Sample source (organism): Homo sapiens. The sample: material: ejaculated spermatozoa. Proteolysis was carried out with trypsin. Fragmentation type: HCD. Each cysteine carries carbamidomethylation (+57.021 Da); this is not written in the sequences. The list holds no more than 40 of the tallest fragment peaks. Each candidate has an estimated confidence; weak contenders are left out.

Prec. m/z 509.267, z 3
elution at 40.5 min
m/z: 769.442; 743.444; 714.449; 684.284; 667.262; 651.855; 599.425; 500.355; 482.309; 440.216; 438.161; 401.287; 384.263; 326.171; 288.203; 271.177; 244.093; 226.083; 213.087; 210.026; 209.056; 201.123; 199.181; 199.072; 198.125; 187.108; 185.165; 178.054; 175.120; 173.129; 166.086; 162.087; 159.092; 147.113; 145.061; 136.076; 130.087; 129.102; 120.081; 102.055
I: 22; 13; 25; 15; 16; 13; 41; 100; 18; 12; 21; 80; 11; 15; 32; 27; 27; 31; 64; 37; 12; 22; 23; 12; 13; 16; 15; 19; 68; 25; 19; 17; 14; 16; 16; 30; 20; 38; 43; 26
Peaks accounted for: 500.355 -> y4 | 401.287 -> y3 | 175.120 -> y1 | 213.087 -> internal-PD | 599.425 -> y5 | 288.203 -> y2 | 226.083 -> b2-H2O | 244.093 -> b2 | 271.177 -> y2-NH3 | 102.055 -> a1 | 714.449 -> y6 | 438.161 -> b4-H2O | 326.171 -> internal-PDL | 684.284 -> internal-PDLNED | 440.216 -> internal-NPDL | 384.263 -> y3-NH3
Putative peptide: ENPDLNEDVVLIR - 99%
Calculated mass: 1524.7784 Da
Species: Homo sapiens
Observed mass: 1524.779 Da